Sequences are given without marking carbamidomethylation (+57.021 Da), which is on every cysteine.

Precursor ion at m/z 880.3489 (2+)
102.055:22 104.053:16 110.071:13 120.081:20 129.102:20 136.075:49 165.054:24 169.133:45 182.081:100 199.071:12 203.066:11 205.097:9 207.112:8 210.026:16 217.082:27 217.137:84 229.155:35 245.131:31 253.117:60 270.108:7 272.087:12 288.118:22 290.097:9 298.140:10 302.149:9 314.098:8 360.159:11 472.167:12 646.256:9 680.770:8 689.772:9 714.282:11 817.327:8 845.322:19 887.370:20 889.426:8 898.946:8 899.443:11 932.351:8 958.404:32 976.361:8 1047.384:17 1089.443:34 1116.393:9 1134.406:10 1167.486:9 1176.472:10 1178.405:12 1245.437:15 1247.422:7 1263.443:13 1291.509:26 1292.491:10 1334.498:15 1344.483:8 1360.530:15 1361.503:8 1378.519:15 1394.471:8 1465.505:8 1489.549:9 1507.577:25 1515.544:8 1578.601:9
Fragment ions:
- y1 +Y, 182.081
- y2 +A, 253.117
- y13, 1515.544
- b2 +IM, 245.131
- b3 +D, 360.159
- b7, 887.370
- b8 +A, 958.404
- b9 +M, 1089.443
- b10 +S, 1176.472
- b11 +D, 1291.509
- b11^2, 646.256
- b12 +S, 1378.519
- b12^2, 689.772
- b13 +E, 1507.577
- b14 +A, 1578.601
- b12-H2O, 1360.530
- b12-NH3, 1361.503
- b12-H2O^2, 680.770
- b13-H2O, 1489.549
- a2, 217.137
- int SE-H2O, 199.071
- int SD, 203.066
- int SE, 217.082
- int SEA-H2O, 270.108
- int SDS-H2O, 272.087
- int SEA, 288.118
- int SDS, 290.097
- immonium E, 102.055
- immonium M, 104.053
- immonium H, 110.071
- immonium F, 120.081
- immonium Y, 136.075
Candidate: IMDDFQHAMSDSEAY [99%]
Elemental formula: C74H106N18O28S2 | Intensity explained: 64% | Bonds covered: 10 of 14 | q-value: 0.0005 | Protein: Protein piccolo (PCLO, Q9Y6V0) | Residues: 4421-4435 | Taxon: Homo sapiens | Stretches of unproven order: I1-M2, D4-H7

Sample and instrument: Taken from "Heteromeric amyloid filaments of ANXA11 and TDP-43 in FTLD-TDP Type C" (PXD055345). The sample originates from Homo sapiens. Recorded for this sample: material: prefrontal cortex, sarkosyl-insoluble filament extract; clinical group: FTLD-TDP type C; extract: sarkosyl-insoluble, chymotrypsin digest; fraction: 2. Enzymatic digestion was performed using chymotrypsin. The spectra come from Q Exactive Plus, and fragmentation was by HCD.